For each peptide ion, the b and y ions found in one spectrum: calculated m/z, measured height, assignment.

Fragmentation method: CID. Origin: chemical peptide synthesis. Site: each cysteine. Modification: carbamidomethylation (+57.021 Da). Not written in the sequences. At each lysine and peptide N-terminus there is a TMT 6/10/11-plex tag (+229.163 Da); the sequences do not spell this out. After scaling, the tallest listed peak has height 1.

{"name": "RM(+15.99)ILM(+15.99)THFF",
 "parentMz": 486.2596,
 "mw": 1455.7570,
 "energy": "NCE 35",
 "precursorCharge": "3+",
 "ions": [[166.086, 0.04, "y1"], [267.157, 0.02, "b2^2"], [313.155, 0.28, "y2"], [450.214, 0.04, "y3"], [453.759, 0.01, "b5^2"], [504.283, 0.04, "b6^2"], [533.307, 0.01, "b2"], [551.261, 0.08, "y4"], [572.812, 1.00, "b7^2"], [646.391, 0.18, "b3"]]}

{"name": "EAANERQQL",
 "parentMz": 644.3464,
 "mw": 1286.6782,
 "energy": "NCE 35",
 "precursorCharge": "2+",
 "ions": [[260.160, 0.02, "y2"], [272.664, 0.01, "y4^2"], [359.213, 0.45, "b1"], [388.219, 0.04, "y3"], [394.206, 0.02, "y6^2"], [429.725, 0.04, "y7^2"], [430.250, 0.33, "b2"], [450.740, 0.59, "b6^2"], [465.244, 0.01, "y8^2"], [501.287, 0.36, "b3"], [514.770, 0.41, "b7^2"], [544.320, 0.91, "y4"], [578.799, 1.00, "b8^2"], [615.330, 0.55, "b4"], [673.363, 0.08, "y5"], [744.373, 0.94, "b5"], [787.406, 0.16, "y6"], [858.443, 0.42, "y7"], [900.474, 0.17, "b6"], [929.480, 0.73, "y8"], [1028.532, 0.04, "b7"]]}

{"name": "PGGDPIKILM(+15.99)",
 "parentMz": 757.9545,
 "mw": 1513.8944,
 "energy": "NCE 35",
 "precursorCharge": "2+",
 "ions": [[384.244, 0.01, "b2"], [441.266, 0.02, "b3"], [556.293, 1.00, "b4"], [562.347, 0.21, "b7^2"], [618.889, 0.37, "b8^2"], [653.346, 0.02, "b5"], [675.431, 0.76, "b9^2"], [766.430, 0.03, "b6"], [959.616, 0.60, "y6"], [1123.688, 0.01, "b7"], [1236.772, 0.01, "b8"]]}

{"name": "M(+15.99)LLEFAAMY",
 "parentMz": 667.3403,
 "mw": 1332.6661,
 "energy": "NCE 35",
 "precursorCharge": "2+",
 "ions": [[313.122, 0.27, "y2"], [384.159, 0.05, "y3"], [455.196, 0.09, "y4"], [602.264, 0.09, "y5"], [603.374, 0.05, "b3"], [732.416, 0.14, "b4"], [879.485, 0.09, "b5"], [950.522, 0.18, "b6"], [1021.559, 1.00, "b7"]]}

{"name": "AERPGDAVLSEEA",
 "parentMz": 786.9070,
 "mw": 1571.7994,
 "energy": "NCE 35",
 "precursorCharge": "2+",
 "ions": [[301.207, 0.04, "b1"], [428.230, 0.26, "b6^2"], [430.250, 0.08, "b2"], [463.748, 0.06, "b7^2"], [513.282, 0.10, "b8^2"], [548.256, 0.02, "y5"], [569.825, 0.25, "b9^2"], [586.351, 0.09, "b3"], [613.341, 0.17, "b10^2"], [636.807, 0.02, "y12^2"], [647.325, 0.02, "y6"], [677.862, 0.63, "b11^2"], [683.404, 0.01, "b4"], [718.362, 0.04, "y7"], [740.425, 0.02, "b5"], [742.383, 1.00, "b12^2"], [855.452, 0.32, "b6"], [926.489, 0.04, "b7"], [987.463, 0.05, "y10"], [1025.558, 0.08, "b8"], [1138.642, 0.08, "b9"], [1143.564, 0.05, "y11"], [1225.674, 0.03, "b10"], [1272.607, 0.02, "y12"], [1354.716, 0.03, "b11"]]}

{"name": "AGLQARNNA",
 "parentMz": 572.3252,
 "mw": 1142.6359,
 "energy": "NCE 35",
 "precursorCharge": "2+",
 "ions": [[204.098, 0.01, "y2"], [237.625, 0.01, "y4^2"], [273.143, 0.12, "y5^2"], [301.207, 0.21, "b1"], [318.141, 0.02, "y3"], [358.229, 0.12, "b2"], [393.714, 0.01, "y7^2"], [413.758, 0.44, "b6^2"], [422.225, 0.12, "y8^2"], [470.780, 0.27, "b7^2"], [471.313, 0.59, "b3"], [474.242, 0.08, "y4"], [527.801, 1.00, "b8^2"], [545.279, 0.29, "y5"], [599.371, 0.56, "b4"], [670.409, 0.36, "b5"], [673.338, 0.12, "y6"], [786.422, 0.08, "y7"], [826.510, 0.07, "b6"], [843.443, 0.43, "y8"], [940.553, 0.07, "b7"]]}

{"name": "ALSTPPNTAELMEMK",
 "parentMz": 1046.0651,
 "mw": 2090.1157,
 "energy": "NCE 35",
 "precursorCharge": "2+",
 "ions": [[301.207, 0.06, "b1"], [376.276, 0.14, "y1"], [414.291, 0.15, "b2"], [501.323, 0.23, "b3"], [507.316, 0.10, "y2"], [540.785, 0.06, "y7^2"], [591.309, 0.01, "y8^2"], [602.371, 0.40, "b4"], [636.359, 0.09, "y3"], [696.857, 0.02, "y10^2"], [699.424, 0.04, "b5"], [745.383, 0.40, "y11^2"], [767.399, 0.10, "y4"], [795.907, 0.03, "y12^2"], [796.477, 0.02, "b6"], [880.483, 0.14, "y5"], [895.965, 0.03, "y14^2"], [910.520, 0.05, "b7"], [1009.526, 0.12, "y6"], [1011.567, 0.04, "b8"], [1080.563, 0.07, "y7"], [1082.604, 0.04, "b9"], [1181.611, 0.06, "y8"], [1211.647, 0.07, "b10"], [1295.654, 0.06, "y9"], [1324.731, 0.05, "b11"], [1392.706, 0.14, "y10"], [1455.771, 0.04, "b12"], [1489.759, 1.00, "y11"], [1584.814, 0.12, "b13"], [1590.807, 0.09, "y12"], [1677.839, 0.11, "y13"], [1715.855, 0.06, "b14"], [1790.923, 0.04, "y14"]]}

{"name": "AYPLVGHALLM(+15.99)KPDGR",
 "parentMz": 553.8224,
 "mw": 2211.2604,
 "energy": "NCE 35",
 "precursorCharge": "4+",
 "ions": [[232.140, 0.67, "y2"], [401.243, 0.04, "y5^2"], [444.220, 0.08, "y4"], [461.597, 0.46, "y10^3"], [464.271, 0.33, "b2"], [474.760, 0.12, "y6^2"], [480.605, 0.29, "y11^3"], [484.282, 0.67, "b7^2"], [513.627, 0.25, "y12^3"], [519.800, 0.54, "b8^2"], [531.302, 0.33, "y7^2"], [576.342, 0.42, "b9^2"], [587.844, 0.71, "y8^2"], [590.356, 0.21, "b12^3"], [623.363, 1.00, "y9^2"], [632.884, 0.21, "b10^2"], [638.027, 0.04, "y15^3"], [661.050, 0.79, "b14^3"], [674.407, 0.62, "b4"], [680.057, 0.12, "b15^3"], [691.892, 0.33, "y10^2"], [706.402, 0.08, "b11^2"], [720.403, 0.75, "y11^2"], [769.937, 0.12, "y12^2"], [773.476, 0.33, "b5"], [830.497, 0.62, "b6"]]}

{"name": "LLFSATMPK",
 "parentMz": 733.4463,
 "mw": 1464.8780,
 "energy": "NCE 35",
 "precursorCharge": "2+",
 "ions": [[343.254, 0.29, "b1"], [376.276, 0.13, "y1"], [456.338, 0.35, "b2"], [473.328, 1.00, "y2"], [603.407, 0.33, "b3"], [604.369, 0.25, "y3"], [690.439, 0.26, "b4"], [705.417, 0.34, "y4"], [761.476, 0.16, "b5"], [776.454, 0.15, "y5"], [862.524, 0.29, "b6"], [863.486, 0.47, "y6"], [993.564, 0.29, "b7"], [1010.554, 0.34, "y7"], [1090.617, 0.02, "b8"], [1123.638, 0.25, "y8"]]}